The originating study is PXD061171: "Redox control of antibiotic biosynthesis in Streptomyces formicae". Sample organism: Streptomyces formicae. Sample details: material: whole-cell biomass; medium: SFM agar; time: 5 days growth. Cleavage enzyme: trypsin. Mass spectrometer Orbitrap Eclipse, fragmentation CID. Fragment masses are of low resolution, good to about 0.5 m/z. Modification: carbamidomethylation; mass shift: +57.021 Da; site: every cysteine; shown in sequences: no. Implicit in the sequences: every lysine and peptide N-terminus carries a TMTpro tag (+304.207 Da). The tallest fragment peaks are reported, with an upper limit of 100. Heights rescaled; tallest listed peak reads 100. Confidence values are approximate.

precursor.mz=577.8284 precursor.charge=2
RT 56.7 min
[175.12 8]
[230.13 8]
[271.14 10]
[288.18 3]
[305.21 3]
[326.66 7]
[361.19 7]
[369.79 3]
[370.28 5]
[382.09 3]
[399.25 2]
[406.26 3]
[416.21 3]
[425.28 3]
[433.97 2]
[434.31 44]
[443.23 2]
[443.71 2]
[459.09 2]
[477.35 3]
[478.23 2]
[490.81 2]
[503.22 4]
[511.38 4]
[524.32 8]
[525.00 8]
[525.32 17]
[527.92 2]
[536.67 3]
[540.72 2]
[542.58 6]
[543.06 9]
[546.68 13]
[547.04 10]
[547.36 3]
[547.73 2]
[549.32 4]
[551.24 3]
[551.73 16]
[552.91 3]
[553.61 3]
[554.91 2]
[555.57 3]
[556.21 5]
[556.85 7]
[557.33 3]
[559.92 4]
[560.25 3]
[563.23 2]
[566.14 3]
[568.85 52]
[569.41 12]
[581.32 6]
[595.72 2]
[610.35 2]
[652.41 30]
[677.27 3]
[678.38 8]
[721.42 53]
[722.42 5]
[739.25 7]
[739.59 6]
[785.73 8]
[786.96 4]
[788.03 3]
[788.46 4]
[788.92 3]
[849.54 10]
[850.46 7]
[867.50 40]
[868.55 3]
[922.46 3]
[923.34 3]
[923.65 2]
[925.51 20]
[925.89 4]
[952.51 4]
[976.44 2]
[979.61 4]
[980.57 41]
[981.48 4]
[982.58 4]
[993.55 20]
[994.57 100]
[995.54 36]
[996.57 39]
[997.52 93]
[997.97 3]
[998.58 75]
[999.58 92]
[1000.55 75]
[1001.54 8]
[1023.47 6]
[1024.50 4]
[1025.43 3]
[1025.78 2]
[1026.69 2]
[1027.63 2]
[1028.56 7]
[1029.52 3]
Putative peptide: EFASQLR (0.95)
PTMs: only the fixed ones
Calculated mass: 1153.6416 Da
Precursor error: +0.5 ppm
Share of listed intensity explained: 26%
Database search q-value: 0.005
Source protein: HTH cro/C1-type domain-containing protein (KY5_4912, A0A291QDP2)
Protein positions: 17-23
Order not shown by the fragments: none
Assigned peaks: 175.12 y(1) | 288.18 y(2) | 416.21 y(3) | 721.42 y(6) | 434.31 b(1) | 581.32 b(2) | 652.41 b(3) | 867.50 b(5) | 980.57 b(6) | 271.14 y(2)-NH3 | 399.25 y(3)-NH3 | 849.54 b(5)-H2O | 406.26 a(1) | 568.85 precursor-H2O^2+ | 722.42 y(6) isotope | 868.55 b(5) isotope | 981.48 b(6) isotope